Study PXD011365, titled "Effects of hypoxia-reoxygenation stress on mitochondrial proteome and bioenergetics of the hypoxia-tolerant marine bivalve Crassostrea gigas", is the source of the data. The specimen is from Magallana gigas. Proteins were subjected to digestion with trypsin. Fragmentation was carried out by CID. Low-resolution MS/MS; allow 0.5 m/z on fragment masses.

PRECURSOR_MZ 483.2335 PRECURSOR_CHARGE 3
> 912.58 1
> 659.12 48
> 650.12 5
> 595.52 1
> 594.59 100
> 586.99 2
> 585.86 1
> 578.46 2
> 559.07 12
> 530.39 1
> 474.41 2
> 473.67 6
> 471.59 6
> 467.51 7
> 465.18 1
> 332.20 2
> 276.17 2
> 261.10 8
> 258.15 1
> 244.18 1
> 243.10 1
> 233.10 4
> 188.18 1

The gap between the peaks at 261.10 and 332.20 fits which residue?
That is a gap of 71.10, so it matches alanine (A) (residue mass 71.04).

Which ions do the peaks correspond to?
y(2) at 276.17, y(8)++ at 473.67, y(10)++ at 559.07, y(11)++ at 594.59, y(12)++ at 659.12, b(2) at 261.10, b(3) at 332.20, b(11)++ at 586.99, a(2) at 233.10

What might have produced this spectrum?
MEAGIREANAEEK
Est. probability: 0.99

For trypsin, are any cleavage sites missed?
1 found, after R6.

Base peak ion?
What appears at m/z 594.59 is y(11)++, namely the last 11 residues (AGIREANAEEK), charge 2+.

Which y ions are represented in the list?
y2, y8, y10, y11 and y12.

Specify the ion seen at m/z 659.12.
m/z 659.12 is due to y(12)++, that is, the last 12 residues (EAGIREANAEEK), charge 2+.